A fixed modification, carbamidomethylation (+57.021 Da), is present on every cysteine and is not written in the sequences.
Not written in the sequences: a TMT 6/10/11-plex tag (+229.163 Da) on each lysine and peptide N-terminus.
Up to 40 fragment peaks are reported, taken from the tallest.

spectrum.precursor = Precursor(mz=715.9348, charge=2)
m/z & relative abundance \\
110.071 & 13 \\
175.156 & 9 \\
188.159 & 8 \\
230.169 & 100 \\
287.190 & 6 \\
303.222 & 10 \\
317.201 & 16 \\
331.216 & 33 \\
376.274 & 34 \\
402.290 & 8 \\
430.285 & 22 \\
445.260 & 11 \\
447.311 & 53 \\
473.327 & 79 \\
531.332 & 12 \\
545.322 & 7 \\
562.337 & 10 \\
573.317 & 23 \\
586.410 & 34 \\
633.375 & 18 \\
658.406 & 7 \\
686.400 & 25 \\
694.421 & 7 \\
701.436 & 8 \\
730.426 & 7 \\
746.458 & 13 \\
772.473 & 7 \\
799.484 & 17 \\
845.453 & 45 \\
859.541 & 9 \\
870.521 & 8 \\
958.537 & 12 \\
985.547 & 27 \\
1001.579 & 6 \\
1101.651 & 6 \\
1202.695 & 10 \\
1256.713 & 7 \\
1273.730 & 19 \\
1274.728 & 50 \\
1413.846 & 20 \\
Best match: TVTQADLPK
Assignment confidence: near certain
Modifications: only the fixed ones; Formula: C58[13C]8H113N13[15N]2O19; Calculated mass: 1429.8546 Da; Share of listed intensity explained: 51%; Bond coverage: 8 of 8; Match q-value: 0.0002; Neutral mass: 1429.855 Da; Residues whose order the peaks leave open: none
Fragment matches:
y1 +K 376.274
y2 +P 473.327
y3 +L 586.410
y4 +D 701.436
y5 +A 772.473
y7 +TQ 1001.579
b1 +T 331.216
b2 +V 430.285
b3 +T 531.332
b5 +QA 730.426
b6 +D 845.453
b7 +L 958.537
a1 303.222
a2 402.290
whole tag 230.169

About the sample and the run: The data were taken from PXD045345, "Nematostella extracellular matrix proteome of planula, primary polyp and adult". Organism(s): Nematostella vectensis. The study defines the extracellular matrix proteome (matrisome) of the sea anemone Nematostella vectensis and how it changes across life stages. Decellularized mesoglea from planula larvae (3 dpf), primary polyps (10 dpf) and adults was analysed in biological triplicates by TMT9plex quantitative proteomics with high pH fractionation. Sample conditions: material: decellularized mesoglea (extracellular matrix). The peptides result from digestion with trypsin. Spectra were acquired on Q Exactive.